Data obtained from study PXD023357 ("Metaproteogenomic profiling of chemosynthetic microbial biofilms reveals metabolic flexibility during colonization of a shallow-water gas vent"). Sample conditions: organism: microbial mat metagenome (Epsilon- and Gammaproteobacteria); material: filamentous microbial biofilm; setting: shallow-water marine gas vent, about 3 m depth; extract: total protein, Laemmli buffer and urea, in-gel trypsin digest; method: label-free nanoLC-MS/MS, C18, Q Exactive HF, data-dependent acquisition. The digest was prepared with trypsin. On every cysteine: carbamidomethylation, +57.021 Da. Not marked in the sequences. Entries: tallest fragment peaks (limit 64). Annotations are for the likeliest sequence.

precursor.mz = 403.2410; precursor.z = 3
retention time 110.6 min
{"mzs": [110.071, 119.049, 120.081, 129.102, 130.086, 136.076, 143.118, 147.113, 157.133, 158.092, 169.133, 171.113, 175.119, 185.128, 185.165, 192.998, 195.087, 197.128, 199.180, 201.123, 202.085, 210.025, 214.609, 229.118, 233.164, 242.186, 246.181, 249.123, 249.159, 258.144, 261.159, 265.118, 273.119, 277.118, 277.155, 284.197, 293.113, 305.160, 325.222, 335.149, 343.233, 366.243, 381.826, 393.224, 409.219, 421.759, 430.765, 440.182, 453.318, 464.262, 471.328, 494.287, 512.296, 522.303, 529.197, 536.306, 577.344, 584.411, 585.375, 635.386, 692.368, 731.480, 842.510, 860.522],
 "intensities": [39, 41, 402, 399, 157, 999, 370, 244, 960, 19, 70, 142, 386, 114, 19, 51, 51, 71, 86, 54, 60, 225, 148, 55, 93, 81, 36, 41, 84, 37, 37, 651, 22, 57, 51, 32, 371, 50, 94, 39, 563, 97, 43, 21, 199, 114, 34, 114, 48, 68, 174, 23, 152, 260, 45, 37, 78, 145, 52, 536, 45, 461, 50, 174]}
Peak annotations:
ion	m/z
y1 +K	147.113
y2 +V	246.181
y3 +P	343.233
y4 +K	471.328
y5 +L	584.411
y6 +F	731.480
y6^2	366.243
y7 +E	860.522
y7^2	430.765
y8^2 +Y	512.296
b2 +AI	185.128
y1-H2O	129.102
y1-NH3	130.086
y3-H2O	325.222
y4-H2O	453.318
y5-NH3^2	284.197
y7-H2O	842.510
y7-H2O^2	421.759
b9-H2O^2	522.303
a2	157.133
internal-PV-CO	169.133
internal-PV	197.128
internal-FL-CO	233.164
internal-LK	242.186
internal-EF-CO	249.123
internal-IY-CO	249.159
internal-FL	261.159
internal-YE-CO	265.118
internal-EF	277.118
internal-IY	277.155
internal-YE	293.113
internal-YEF	440.182
immonium F	120.081
immonium Y	136.076
What it could be:
#1 AIYEFLKPVK: confident
Modifications: none
Formula: C60H94N12O14
Theoretical neutral mass: 1206.7012 Da
Precursor mass error: -0.1 ppm
Share of listed intensity explained: 71%
Bond coverage: 8 of 9
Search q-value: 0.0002
Observed mass: 1206.701 Da
Order not shown by the fragments: A1-I2